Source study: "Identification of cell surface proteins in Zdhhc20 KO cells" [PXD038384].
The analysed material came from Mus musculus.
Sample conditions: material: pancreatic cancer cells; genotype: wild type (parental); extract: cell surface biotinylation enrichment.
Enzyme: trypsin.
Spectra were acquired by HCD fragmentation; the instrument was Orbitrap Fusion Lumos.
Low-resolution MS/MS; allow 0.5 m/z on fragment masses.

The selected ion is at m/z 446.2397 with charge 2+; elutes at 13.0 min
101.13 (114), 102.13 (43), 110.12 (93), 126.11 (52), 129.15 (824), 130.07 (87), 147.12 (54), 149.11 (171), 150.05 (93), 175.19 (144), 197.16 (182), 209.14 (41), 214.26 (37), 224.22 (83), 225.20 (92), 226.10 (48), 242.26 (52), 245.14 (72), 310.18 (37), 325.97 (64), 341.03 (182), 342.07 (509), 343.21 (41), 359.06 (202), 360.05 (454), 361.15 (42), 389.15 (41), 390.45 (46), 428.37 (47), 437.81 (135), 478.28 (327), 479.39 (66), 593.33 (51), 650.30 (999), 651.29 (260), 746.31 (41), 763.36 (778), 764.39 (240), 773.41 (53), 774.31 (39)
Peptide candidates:
1. KLGDCISR: 0.99
Modified residues: none; Precursor error: +0.5 ppm; Share of listed intensity explained: 48%; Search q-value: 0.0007; Protein: CD166 antigen (Alcam, Q61490); Organism: Mus musculus; Measured neutral mass: 890.465 Da
Assigned peaks: 650.30 is y6, 763.36 is y7, 478.28 is y4, 651.29 is y6 isotope, 764.39 is y7 isotope, 175.19 is y1, 101.13 is a1, 225.20 is b2-NH3, 224.22 is b2-H2O, 245.14 is y2-NH3, 479.39 is y4 isotope, 242.26 is b2, 593.33 is y5, 746.31 is y7-NH3, 214.26 is a2